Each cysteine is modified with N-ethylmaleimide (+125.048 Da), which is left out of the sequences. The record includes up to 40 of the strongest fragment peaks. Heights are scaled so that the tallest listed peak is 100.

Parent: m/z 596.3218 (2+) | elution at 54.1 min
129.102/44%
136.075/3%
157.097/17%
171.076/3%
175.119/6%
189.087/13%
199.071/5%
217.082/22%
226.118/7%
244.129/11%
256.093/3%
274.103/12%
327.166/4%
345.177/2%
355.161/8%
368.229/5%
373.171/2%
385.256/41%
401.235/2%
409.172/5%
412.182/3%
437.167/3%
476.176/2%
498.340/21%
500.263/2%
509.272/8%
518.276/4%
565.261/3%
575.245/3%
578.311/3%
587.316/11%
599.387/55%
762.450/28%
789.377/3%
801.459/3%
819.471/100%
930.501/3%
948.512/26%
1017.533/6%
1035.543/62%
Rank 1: GVSEGYTLPLR, confident, 99%
Mods: none; Formula: C53H86N14O17; Calculated mass: 1190.6295 Da; Mass error: -0.4 ppm; Backbone bonds with an ion: 8 of 10; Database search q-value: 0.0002; Neutral mass: 1190.629 Da; Residues the ladder does not order: G1-V2, P9-L10
Assignments: 819.471 [y7], 1035.543 [y9], 599.387 [y5], 129.102 [a2], 385.256 [y3], 762.450 [y6], 948.512 [y8], 217.082 [internal SE], 498.340 [y4], 157.097 [b2], 189.087 [internal SE-28], 274.103 [internal SEG], 587.316 [p-18^2+], 244.129 [b3], 355.161 [b4-18], 509.272 [y9-18^2+], 226.118 [b3-18], 175.119 [y1], 1017.533 [b10], 199.071 [internal SE-18], 368.229 [y3-17], 518.276 [y9^2+], 930.501 [y8-18], 575.245 [b6-18], 256.093 [internal SEG-18], 789.377 [b8-18], 801.459 [y7-18], 412.182 [b5-18], 136.075 [Y immonium], 437.167 [internal SEGY], 345.177 [a4], 401.235 [y7-18^2+], 373.171 [b4]

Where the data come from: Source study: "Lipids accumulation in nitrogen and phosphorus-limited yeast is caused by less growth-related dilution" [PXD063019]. Species listed for the study: Yarrowia lipolytica and Rhodotorula toruloides. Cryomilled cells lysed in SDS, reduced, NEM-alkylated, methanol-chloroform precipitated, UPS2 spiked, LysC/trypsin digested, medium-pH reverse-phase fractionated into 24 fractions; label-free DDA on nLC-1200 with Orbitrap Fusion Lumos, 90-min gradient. The proteins were cleaved with trypsin. Peptides were fragmented with HCD.